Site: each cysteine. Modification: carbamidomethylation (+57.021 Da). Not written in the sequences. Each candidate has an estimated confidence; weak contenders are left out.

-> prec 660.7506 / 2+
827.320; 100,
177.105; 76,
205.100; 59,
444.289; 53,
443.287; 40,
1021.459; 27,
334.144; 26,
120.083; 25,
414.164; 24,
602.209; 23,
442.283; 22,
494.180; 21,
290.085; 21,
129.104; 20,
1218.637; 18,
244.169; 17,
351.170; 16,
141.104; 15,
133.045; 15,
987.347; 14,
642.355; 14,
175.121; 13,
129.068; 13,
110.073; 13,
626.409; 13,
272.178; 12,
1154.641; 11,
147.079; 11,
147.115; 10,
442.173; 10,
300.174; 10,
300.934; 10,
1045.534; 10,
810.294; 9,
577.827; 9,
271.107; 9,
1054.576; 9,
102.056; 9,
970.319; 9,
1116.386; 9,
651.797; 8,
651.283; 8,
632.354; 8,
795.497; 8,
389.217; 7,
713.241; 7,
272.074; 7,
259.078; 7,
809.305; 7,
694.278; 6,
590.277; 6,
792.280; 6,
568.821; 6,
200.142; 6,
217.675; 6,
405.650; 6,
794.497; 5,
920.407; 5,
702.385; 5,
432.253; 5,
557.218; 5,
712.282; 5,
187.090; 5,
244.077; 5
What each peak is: 271.107 [y2]; 442.173 [y4]; 602.209 [y5]; 827.320 [y7]; 414.164 [y7++]; 987.347 [y8]; 1116.386 [y9]; 205.100 [b2]; 334.144 [b3]; 494.180 [b4]; 713.241 [y6-NH3]; 809.305 [y7-H2O]; 810.294 [y7-NH3]; 405.650 [y7-NH3++]; 970.319 [y8-NH3]; 187.090 [b2-H2O]; 177.105 [a2]; 272.074 [internal-EC-H2O]; 290.085 [internal-EC]; 557.218 [internal-PQCGN]; 694.278 [internal-PQCGNH]; 102.056 [immonium E]; 110.073 [immonium H]; 120.083 [immonium F]; 133.045 [immonium C(cam)]
Candidates:
1) GFECPQCGNHD (0.99)
Formula: C52H73N17O20S2
Intensity explained: 52%
Residues the ladder does not order: G1-F2, P5-Q6, G8-N9, H10-D11

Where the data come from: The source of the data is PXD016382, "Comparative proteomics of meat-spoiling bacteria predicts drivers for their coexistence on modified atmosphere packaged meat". The peptides result from digestion with trypsin. Note that the data were acquired on Q Exactive HF-X with HCD fragmentation.